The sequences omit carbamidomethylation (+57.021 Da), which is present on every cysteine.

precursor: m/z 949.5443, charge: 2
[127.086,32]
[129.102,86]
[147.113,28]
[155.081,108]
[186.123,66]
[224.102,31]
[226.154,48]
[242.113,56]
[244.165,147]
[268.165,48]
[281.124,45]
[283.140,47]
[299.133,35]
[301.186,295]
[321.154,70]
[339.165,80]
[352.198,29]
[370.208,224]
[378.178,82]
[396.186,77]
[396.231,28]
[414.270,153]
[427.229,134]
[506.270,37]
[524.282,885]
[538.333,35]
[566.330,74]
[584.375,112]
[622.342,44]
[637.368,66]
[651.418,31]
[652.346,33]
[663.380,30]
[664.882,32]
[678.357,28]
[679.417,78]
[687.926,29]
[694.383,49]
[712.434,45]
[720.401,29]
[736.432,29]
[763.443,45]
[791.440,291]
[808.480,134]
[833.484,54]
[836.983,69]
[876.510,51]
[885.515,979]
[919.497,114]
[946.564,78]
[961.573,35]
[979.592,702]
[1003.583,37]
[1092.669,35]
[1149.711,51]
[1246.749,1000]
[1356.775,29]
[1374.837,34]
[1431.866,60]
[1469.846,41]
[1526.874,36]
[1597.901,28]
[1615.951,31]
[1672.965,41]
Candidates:
#1 GAPGPSGKPGIPGLQGLLGPK - very high
PTMs: none; Formula: C86H144N24O24; Monoisotopic mass: 1897.0785 Da; Backbone bonds with an ion: 14 of 20
Assignments:
147.113  y(1)
244.165  y(2)
301.186  y(3)
414.270  y(4)
584.375  y(6)
712.434  y(7)
979.592  y(10)
1092.669  y(11)
1246.749  y(13)
1374.837  y(14)
687.926  y(14) 2+
1431.866  y(15)
1615.951  y(17)
808.480  y(17) 2+
1672.965  y(18)
836.983  y(18) 2+
885.515  y(19) 2+
283.140  b(4)
652.346  b(8)
919.497  b(11)
1597.901  b(18)
129.102  y(1)-H2O
226.154  y(2)-H2O
538.333  y(11)-NH3 2+
679.417  y(14)-NH3 2+
127.086  int. PG-CO
155.081  int. PG
186.123  int. GK
224.102  int. GPS-H2O
242.113  int. GPS
268.165  int. PGI
299.133  int. GPSG
339.165  int. PGPS
370.208  int. PSGK
396.186  int. PGPSG
524.282  int. PGPSGK
566.330  int. PGLQGL

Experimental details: Sample details: run type: standard. Fragment ions were generated by HCD. The sample consists of synthetic peptides.